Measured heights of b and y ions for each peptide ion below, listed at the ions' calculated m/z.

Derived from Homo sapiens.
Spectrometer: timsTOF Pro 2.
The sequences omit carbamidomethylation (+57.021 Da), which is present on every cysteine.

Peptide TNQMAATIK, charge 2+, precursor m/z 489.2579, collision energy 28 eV
216.098/8 b2
260.197/7 y2
344.156/17 b3
361.245/18 y3
432.282/49 y4
475.197/12 b4
503.319/65 y5
546.234/22 b5
617.271/12 b6
634.359/100 y6
718.319/16 b7
762.418/96 y7
831.403/11 b8
876.461/19 y8

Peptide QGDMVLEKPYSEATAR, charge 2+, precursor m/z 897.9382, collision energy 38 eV
531.223/38 b5
634.315/79 y6
644.307/53 b6
894.432/46 y8
901.445/100 b8
1022.527/56 y9
1151.569/65 y10
1161.561/91 b10
1264.653/74 y11
1377.635/41 b12

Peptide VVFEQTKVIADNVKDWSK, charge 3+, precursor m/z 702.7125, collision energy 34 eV
346.213/16 b3
416.732/36 b7(2+)
420.224/20 y3
438.732/38 y7(2+)
496.246/29 y8(2+)
522.808/27 b9(2+)
535.251/10 y4
558.327/4 b10(2+)
588.306/18 y10(2+)
603.314/38 b5
637.841/15 y11(2+)
663.346/30 y5
672.862/20 b12(2+)
701.888/24 y12(2+)
704.361/20 b6
722.396/9 b13(2+)
752.412/25 y13(2+)
762.414/33 y6
816.441/42 y14(2+)
832.456/21 b7
843.957/22 b15(2+)
876.457/4 y7
880.963/4 y15(2+)
931.525/18 b8
936.996/20 b16(2+)
954.497/100 y16(2+)
991.484/9 y8
1004.031/9 y17(2+)
1044.609/21 b9
1062.521/11 y9
1175.605/24 y10
1274.674/20 y11
1443.784/17 b13